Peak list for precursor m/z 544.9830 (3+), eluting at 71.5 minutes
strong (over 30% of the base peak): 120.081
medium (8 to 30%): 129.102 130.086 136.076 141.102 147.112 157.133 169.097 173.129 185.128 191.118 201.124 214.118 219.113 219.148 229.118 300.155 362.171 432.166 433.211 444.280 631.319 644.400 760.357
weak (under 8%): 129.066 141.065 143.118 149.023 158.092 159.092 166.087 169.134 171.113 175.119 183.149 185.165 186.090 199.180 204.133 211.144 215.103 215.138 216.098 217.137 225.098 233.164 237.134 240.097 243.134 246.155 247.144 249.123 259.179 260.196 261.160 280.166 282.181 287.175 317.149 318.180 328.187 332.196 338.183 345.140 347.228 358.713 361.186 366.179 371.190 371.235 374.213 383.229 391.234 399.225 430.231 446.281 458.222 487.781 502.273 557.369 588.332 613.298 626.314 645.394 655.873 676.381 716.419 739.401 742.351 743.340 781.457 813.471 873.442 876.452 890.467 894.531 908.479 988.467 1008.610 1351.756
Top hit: PAISQELLHSLPSLK
Chance of being right: 0.99
Alternatives: nothing close
Calculated mass: 1631.9247 Da | Precursor error: +1.5 ppm | Share of listed intensity explained: 21% | Bonds covered: 11 of 14 | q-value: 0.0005 | Observed mass: 1631.927 Da | Residues the ladder does not order: P1-A2, S4-E6
Identified fragments: y1-H2O (129.10) | a2 (141.10) | b2 (169.10) | y4 (444.28) | y1 (147.11) | y1-NH3 (130.09) | y6 (644.40) | y7 (781.46) | y8 (894.53) | b3 (282.18) | y2 (260.20) | b6 (626.31) | b7 (739.40) | y12 2+ (676.38) | y5 (557.37) | y12 (1351.76) | y3 (347.23) | y7 2+ (391.23)

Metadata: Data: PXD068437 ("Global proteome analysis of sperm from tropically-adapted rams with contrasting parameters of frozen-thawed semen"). This sample is of Ovis aries origin. Label-free shotgun proteomics of sperm from tropically adapted hair rams classified as high or low semen freezability based on the loss of post-thaw motility. Each ram contributed two pooled sperm samples, from odd- and even-numbered collection days, each run in technical duplicate. The aim was to find proteins linked to sperm cryotolerance. Washed sperm lysed in urea buffer, acetone-precipitated, reduced with DTT, alkylated with iodoacetamide, trypsin digested, C18 desalted; nano-UHPLC C18 with 170 min gradient, Q Exactive Plus, positive-mode DDA top-20 HCD, technical duplicates. Sample conditions: strain: hair sheep. Peptides were produced with trypsin as the protease. These spectra were measured on Q Exactive Plus.